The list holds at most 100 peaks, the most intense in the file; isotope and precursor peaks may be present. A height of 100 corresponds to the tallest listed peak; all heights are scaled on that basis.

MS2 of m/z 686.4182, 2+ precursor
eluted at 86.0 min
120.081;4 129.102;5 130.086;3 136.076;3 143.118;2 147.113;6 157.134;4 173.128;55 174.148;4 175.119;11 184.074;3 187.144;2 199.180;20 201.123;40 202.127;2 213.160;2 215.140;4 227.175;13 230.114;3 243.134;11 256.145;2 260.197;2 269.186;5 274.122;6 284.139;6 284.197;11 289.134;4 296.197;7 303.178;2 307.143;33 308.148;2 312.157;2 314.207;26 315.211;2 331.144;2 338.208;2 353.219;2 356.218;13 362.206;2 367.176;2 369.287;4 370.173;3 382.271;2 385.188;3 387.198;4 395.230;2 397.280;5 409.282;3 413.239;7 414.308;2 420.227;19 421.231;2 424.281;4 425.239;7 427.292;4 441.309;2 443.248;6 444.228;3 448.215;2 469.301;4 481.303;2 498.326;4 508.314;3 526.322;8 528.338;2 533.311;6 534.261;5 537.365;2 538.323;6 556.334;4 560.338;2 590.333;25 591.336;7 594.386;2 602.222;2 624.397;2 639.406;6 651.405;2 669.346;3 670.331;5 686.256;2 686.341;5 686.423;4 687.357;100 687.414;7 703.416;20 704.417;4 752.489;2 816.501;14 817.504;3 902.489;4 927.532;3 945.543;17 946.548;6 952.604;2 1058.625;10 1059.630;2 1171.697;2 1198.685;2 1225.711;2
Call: SLLLEILGLLC[+57.0215]K (very high)
Mods: carbamidomethylation on C11
Theoretical neutral mass: 1370.8207 Da
Error: +0.8 ppm
Share of listed intensity explained: 62%
Source protein: Eukaryotic translation initiation factor 4 gamma 1 (EIF4G1, Q04637)
Protein positions: 1374-1385
Taxon: Homo sapiens
Peak labels: 173.128 a2, 201.123 b2, 307.143 y2, 314.207 b3, 590.333 y5, 703.416 y6, 199.180 LL-CO internal, 420.227 y3, 945.543 y8, 816.501 y7, 227.175 LL internal, 356.218 LLE internal, 284.197 ILG internal, 243.134 LE internal, 1058.625 y9, 296.197 b3-H2O, 413.239 EILG internal, 591.336 y5 isotope, 538.323 b5-H2O, 147.113 y1, 533.311 y4, 274.122 LC[+57.0215] internal, 946.548 y8 isotope, 129.102 y1-H2O, 397.280 ILGL internal, 469.301 LLLE internal, 427.292 b4, 215.140 LE-CO internal, 704.417 y6 isotope, 289.134 y2-H2O, 556.334 b5, 817.504 y7 isotope, 444.228 GLLC[+57.0215] internal, 130.086 y1-NH3, 409.282 b4-H2O, 927.532 y8-H2O, 315.211 b3 isotope, 1059.630 y9 isotope, 202.127 b2 isotope, 308.148 y2 isotope, 952.604 b9, 651.405 b6-H2O, 421.231 y3 isotope, 528.338 a5, 1225.711 b11, 338.208 LLE-H2O internal

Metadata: Sampled organism(s): Homo sapiens. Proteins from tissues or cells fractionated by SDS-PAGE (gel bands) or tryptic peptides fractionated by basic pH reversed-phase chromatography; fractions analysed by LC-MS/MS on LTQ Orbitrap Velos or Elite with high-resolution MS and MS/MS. Sample details: clinical group: histologically normal; time: fetal; material: placenta; extract: basic reversed-phase peptide fractionation; method: basic reversed-phase fractionation, LTQ Orbitrap Elite; fraction: 02. Fragmentation was carried out by HCD.